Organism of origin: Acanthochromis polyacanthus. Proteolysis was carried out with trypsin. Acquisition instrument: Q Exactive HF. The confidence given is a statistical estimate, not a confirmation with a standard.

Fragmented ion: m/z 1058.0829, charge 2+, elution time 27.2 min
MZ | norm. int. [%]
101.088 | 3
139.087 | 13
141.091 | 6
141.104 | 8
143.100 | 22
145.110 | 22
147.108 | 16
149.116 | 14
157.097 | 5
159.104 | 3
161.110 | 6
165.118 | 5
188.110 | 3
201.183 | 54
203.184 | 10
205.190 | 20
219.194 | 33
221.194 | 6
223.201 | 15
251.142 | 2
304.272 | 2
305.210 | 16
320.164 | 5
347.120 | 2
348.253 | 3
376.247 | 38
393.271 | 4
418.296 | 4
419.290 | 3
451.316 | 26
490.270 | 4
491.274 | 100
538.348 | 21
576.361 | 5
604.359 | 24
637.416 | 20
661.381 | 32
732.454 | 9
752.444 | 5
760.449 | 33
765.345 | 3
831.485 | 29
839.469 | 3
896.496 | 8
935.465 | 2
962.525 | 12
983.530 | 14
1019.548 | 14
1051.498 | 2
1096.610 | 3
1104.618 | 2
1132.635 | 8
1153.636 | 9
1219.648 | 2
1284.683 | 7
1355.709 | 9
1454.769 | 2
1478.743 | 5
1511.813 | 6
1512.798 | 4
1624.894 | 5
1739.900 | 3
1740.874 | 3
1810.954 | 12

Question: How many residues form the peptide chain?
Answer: Residues: 16.

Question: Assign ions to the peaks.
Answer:
  491.274 b2
  376.247 b1
  760.449 b5
  661.381 b4
  831.485 b6
  451.316 y1
  604.359 b3
  538.348 y2
  637.416 y3
  305.210 intact tag
  1019.548 b8
  983.530 y7
  962.525 b7
  732.454 a5
  1153.636 y9
  1355.709 y11
  1132.635 b9
  896.496 y6
  1284.683 y10
  1511.813 y13
  576.361 a3
  1478.743 b13
  1624.894 y14
  157.097 GV internal
  752.444 y4
  348.253 a1
  1096.610 y8
  1739.900 y15
  839.469 y5
  1454.769 y12
  347.120 SGSD internal

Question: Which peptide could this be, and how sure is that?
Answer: [iTRAQ8plex]-ADIGVAMGISGSDVSK[iTRAQ8plex], 0.99

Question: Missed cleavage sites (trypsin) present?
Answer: None were missed.

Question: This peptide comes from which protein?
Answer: Sodium/potassium-transporting ATPase subunit alpha (A0A3Q1FJW8), residues 727 to 742 (other genes whose proteins hold it: 2).

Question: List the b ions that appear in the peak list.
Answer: b1, b2, b3, b4, b5, b6, b7, b8, b9 and b13.

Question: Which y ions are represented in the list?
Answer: y1, y2, y3, y4, y5, y6, y7, y8, y9, y10, y11, y12, y13, y14 and y15.